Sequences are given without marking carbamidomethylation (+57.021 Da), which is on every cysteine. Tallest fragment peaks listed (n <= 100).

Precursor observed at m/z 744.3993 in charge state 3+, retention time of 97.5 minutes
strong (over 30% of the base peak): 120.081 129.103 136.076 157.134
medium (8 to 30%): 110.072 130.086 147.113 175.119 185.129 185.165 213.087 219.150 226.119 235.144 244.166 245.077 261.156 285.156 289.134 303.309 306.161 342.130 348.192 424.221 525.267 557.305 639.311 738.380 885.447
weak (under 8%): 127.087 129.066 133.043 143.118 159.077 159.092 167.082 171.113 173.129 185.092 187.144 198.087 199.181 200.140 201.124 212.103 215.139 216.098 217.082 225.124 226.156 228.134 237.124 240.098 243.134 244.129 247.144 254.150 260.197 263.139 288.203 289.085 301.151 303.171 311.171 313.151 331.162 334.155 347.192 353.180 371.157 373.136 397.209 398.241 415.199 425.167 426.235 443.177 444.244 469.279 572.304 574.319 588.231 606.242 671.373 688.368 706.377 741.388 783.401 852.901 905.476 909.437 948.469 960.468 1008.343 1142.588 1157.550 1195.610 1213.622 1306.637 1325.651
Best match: ALYVSDKLQAGTVFVNTYNK
P(correct): 0.99
Modified residues: none
Elemental formula: C102H159N25O31
Mass error: +5.7 ppm
Share of listed intensity explained: 53%
Backbone bonds with an ion: 11 of 19
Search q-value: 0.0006
Protein: Cytosolic 10-formyltetrahydrofolate dehydrogenase (Aldh1l1, Q8R0Y6)
Peak identities: [(120.081, "imm. F"), (129.066, "int. AG"), (129.103, "y1-H2O"), (130.086, "y1-NH3"), (136.076, "imm. Y"), (147.113, "y1"), (157.134, "a2"), (159.077, "int. GT"), (173.129, "int. TV-CO"), (185.129, "b2"), (198.087, "int. NT-H2O"), (201.124, "int. TV"), (216.098, "int. NT"), (219.150, "int. VF-CO"), (244.129, "y2-NH3"), (247.144, "int. VF"), (261.156, "y2"), (263.139, "y4^2"), (313.151, "int. SDK-H2O"), (331.162, "int. SDK"), (348.192, "b3"), (424.221, "y3"), (444.244, "int. SDKL"), (525.267, "y4"), (639.311, "y5"), (738.380, "y6"), (885.447, "y7"), (1142.588, "y10"), (1195.610, "y11-H2O"), (1213.622, "y11")]

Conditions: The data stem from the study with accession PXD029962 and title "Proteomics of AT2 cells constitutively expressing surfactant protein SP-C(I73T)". This sample is of Mus musculus origin. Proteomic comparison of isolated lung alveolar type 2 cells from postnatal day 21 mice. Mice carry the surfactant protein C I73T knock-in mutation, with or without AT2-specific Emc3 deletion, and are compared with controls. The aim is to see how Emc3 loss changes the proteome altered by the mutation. Digestion was done with trypsin. The measurements used Q Exactive HF as the mass spectrometer and HCD for fragmentation.